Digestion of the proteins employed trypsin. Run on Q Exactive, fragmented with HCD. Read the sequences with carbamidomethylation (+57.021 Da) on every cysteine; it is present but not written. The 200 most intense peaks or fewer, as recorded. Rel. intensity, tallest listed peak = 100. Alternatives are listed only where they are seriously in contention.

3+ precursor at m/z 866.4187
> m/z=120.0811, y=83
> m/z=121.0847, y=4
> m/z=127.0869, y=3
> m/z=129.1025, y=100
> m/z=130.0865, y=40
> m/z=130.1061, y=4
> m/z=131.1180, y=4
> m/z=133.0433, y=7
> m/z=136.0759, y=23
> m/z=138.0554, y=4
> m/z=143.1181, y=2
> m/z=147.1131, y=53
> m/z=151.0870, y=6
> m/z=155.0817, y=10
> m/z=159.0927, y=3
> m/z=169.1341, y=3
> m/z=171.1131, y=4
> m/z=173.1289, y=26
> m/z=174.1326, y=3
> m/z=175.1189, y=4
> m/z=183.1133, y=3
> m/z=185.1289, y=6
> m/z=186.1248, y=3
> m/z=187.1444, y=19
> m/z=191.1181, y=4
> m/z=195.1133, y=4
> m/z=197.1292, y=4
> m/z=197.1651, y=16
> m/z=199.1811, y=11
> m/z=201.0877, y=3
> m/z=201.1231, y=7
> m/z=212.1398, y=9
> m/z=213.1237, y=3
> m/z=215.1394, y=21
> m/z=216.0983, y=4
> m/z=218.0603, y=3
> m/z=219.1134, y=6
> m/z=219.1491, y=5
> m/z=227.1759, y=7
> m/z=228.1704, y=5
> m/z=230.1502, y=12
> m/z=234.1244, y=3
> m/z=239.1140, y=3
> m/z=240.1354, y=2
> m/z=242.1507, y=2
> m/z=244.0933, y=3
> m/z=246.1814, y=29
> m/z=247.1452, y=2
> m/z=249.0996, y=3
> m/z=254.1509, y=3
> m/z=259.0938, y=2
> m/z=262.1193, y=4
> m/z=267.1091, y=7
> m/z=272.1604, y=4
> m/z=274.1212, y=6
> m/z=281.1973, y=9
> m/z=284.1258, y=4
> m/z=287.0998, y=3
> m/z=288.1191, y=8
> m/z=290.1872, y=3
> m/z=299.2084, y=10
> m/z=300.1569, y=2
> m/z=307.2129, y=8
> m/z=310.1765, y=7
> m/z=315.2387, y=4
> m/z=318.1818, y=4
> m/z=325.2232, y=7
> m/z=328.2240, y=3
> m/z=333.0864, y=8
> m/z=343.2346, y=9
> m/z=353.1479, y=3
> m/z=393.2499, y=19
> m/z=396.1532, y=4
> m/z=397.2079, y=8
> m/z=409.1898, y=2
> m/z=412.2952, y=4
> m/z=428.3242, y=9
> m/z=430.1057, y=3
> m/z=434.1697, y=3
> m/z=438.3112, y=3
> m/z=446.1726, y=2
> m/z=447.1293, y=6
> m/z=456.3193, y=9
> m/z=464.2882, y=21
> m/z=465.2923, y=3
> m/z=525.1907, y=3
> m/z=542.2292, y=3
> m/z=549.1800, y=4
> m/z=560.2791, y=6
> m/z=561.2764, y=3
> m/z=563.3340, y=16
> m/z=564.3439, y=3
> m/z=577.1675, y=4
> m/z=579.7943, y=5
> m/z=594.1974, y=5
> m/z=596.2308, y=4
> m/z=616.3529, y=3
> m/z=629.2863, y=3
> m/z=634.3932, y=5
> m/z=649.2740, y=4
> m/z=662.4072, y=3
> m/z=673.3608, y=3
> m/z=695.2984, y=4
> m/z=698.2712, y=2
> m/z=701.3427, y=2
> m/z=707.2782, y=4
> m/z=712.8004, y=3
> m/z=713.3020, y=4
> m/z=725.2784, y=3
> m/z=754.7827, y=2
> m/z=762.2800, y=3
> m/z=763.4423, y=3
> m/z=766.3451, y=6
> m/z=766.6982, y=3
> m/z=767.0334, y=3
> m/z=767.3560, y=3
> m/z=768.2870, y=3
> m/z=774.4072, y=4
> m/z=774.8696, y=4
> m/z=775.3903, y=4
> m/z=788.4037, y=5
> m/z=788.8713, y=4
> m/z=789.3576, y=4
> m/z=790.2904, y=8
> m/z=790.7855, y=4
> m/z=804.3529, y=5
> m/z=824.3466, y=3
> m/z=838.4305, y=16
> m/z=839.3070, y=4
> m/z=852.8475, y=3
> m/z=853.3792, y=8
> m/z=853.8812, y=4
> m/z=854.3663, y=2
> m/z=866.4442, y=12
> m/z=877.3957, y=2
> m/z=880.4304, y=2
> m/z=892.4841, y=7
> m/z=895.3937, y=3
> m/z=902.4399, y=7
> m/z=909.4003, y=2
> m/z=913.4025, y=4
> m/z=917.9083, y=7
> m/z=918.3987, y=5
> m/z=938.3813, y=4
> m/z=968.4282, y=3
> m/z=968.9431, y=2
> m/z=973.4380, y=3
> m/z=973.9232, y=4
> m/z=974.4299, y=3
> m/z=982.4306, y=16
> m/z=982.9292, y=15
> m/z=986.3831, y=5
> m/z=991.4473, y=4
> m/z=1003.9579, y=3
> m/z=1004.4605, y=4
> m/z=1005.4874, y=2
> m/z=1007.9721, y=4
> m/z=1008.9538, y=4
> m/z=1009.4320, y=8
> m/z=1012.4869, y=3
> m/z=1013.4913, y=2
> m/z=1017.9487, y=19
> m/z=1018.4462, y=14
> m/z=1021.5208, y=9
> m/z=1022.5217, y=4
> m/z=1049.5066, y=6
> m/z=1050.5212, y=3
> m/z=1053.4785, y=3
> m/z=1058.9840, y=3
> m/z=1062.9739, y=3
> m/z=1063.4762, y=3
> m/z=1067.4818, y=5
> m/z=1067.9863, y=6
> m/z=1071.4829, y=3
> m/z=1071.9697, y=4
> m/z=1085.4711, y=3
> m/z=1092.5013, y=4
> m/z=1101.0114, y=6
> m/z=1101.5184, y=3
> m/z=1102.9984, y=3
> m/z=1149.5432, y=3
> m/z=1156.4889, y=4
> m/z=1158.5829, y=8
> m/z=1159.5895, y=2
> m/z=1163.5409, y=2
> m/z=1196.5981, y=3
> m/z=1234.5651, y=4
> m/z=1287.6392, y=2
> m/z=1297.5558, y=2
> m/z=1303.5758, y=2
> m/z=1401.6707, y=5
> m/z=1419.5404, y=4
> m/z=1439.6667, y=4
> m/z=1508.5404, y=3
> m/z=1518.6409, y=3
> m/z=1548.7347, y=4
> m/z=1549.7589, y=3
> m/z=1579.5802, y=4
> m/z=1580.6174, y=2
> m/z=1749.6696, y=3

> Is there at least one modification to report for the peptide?
None.

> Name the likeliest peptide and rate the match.
1. KTIICGDNFFNEHEEEAVAFVK (prob. 0.99)

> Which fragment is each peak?
120.0811 = imm. F | 121.0847 = imm. F M+1 | 129.1025 = y1-H2O | 130.0865 = y1-NH3 | 130.1061 = y1-H2O M+1 | 133.0433 = imm. C(cam) | 143.1181 = internal AV-CO | 147.1131 = y1 | 171.1131 = internal AV | 187.1444 = internal TI-CO | 191.1181 = internal AF-CO | 197.1292 = y3^2+ | 199.1811 = internal II-CO | 201.0877 = internal EA | 212.1398 = b2-H2O | 213.1237 = b2-NH3 | 215.1394 = internal TI | 216.0983 = internal NE-CO | 218.0603 = internal CG | 219.1134 = internal AF | 219.1491 = internal FV-CO | 227.1759 = internal II | 228.1704 = y2-H2O | 230.1502 = b2 | 234.1244 = internal NF-CO | 239.1140 = internal EH-CO | 242.1507 = internal AVA | 244.0933 = internal NE | 246.1814 = y2 | 247.1452 = internal FV | 249.0996 = internal EH-H2O | 259.0938 = internal EE | 262.1193 = internal NF | 267.1091 = internal EH | 274.1212 = internal IC | 287.0998 = internal GDN | 300.1569 = internal EAV | 315.2387 = a3 | 318.1818 = internal VAF | 325.2232 = b3-H2O | 328.2240 = internal TII | 333.0864 = internal CGD | 343.2346 = b3 | 393.2499 = y3 | 396.1532 = internal EHE | 409.1898 = internal NFF | 428.3242 = a4 | 434.1697 = internal GDNF | 438.3112 = b4-H2O | 446.1726 = internal ICGD | 447.1293 = internal CGDN | 456.3193 = b4 | 464.2882 = y4 | 465.2923 = y4 M+1 | 579.7943 = y10^2+ | 616.3529 = b5 | 634.3932 = y6 | 701.3427 = y12^2+ | 763.4423 = y7 | 774.8696 = y13^2+ | 788.4037 = b7 | 788.8713 = b13^2+ | 853.3792 = b14^2+ | 853.8812 = b14^2+ M+1 | 892.4841 = y8 | 902.4399 = b8 | 909.4003 = b15-NH3^2+ | 917.9083 = b15^2+ | 973.9232 = b16-NH3^2+ | 974.4299 = b16-NH3^2+ M+1 | 982.4306 = b16^2+ | 982.9292 = b16^2+ M+1 | 991.4473 = y17^2+ | 1009.4320 = b17-NH3^2+ | 1017.9487 = b17^2+ | 1018.4462 = b17^2+ M+1 | 1021.5208 = y9 | 1022.5217 = y9 M+1 | 1049.5066 = b9 | 1067.4818 = b18^2+ | 1067.9863 = b18^2+ M+1 | 1102.9984 = b19^2+ | 1158.5829 = y10 | 1159.5895 = y10 M+1 | 1401.6707 = y12 | 1439.6667 = b12 | 1548.7347 = y13

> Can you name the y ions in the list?
y1, y2, y3, y4, y6, y7, y8, y9, y10, y12, y13 and y17.

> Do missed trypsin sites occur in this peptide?
1 left uncut: after K1.

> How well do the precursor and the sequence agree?
The calculated value is m/z 866.4162, and the resulting error is +2.9 ppm.

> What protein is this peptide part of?
Glycine reductase complex selenoprotein GrdB2 (grdB-2, Q73KU8), residues 51 to 72.